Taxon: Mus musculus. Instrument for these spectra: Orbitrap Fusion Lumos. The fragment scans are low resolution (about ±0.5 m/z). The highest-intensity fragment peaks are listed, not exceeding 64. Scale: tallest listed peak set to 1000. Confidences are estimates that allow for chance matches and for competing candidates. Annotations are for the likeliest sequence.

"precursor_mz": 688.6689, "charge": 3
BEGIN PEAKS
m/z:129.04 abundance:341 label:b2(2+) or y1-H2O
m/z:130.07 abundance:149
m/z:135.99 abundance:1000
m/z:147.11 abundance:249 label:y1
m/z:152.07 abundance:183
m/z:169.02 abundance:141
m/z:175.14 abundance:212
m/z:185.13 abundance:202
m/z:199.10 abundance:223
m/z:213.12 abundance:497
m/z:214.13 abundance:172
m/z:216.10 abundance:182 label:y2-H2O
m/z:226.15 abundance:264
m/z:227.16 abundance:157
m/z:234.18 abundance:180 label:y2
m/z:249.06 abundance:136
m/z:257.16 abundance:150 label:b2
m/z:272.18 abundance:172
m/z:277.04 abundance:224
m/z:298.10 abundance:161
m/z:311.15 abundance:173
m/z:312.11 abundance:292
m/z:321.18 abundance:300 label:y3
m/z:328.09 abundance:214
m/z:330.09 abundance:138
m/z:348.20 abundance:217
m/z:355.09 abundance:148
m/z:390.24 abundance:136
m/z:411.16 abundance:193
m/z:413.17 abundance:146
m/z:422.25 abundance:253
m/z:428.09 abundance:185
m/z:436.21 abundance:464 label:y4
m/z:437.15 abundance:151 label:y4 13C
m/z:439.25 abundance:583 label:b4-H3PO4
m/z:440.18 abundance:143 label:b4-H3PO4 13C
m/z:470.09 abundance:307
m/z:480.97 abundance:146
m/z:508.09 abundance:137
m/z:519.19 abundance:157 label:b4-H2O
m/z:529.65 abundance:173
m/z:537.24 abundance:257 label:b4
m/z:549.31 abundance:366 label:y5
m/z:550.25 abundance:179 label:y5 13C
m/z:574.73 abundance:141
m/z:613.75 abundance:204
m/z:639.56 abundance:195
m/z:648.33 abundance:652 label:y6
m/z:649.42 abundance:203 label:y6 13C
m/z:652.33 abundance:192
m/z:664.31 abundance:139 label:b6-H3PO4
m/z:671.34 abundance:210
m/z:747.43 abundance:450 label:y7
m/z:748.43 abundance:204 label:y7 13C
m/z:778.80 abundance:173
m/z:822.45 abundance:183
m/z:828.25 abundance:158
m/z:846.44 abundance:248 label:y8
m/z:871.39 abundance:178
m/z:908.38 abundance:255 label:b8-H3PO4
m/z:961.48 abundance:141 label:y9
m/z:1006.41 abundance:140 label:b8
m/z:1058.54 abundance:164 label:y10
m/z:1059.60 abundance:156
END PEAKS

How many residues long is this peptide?
Its length is 18 residues.

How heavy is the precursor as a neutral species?
Taking the proton mass 1.00728 off the m/z and then multiplying by 3 gives 2062.985 Da.

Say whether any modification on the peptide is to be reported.
Yes, the following: phosphorylation on S3.

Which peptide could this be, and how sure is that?
KQS[Phospho]LPQEDPDVVVIDSSK (99%)

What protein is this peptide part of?
Voltage-gated inwardly rectifying potassium channel KCNH7 (Kcnh7, Q9ER47), residues 172 to 189.